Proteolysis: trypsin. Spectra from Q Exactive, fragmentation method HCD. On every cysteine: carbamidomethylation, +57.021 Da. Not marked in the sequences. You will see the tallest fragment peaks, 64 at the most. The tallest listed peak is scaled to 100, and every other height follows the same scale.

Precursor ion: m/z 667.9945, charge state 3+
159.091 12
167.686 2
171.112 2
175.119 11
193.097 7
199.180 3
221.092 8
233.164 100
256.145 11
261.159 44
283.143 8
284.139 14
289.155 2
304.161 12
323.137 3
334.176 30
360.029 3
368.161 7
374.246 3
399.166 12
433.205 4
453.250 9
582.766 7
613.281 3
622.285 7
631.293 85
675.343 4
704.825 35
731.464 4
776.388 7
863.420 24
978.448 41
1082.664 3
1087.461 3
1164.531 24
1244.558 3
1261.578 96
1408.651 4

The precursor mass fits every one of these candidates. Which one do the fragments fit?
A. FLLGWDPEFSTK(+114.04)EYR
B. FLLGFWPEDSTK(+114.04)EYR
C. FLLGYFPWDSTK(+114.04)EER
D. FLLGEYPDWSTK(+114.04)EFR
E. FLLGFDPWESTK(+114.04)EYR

FLLGYFPWDSTK(+114.04)EER, candidate C.

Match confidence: high
Fragment ions:
Imm-W 159.091
int LG 171.112
y(1) 175.119
int GY-CO 193.097
int GY 221.092
a(2) 233.164
int PW-CO 256.145
b(2) 261.159
int PW 284.139
y(2) 304.161
int LGY 334.176
int GYF 368.161
b(3) 374.246
int PWD 399.166
y(3) 433.205
y(8)²⁺ 582.766
y(9)-H2O²⁺ 622.285
y(9)²⁺ 631.293
y(4) 675.343
y(10)²⁺ 704.825
y(5) 776.388
y(6) 863.420
y(7) 978.448
y(8) 1164.531
y(9)-NH3 1244.558
y(9) 1261.578
y(10) 1408.651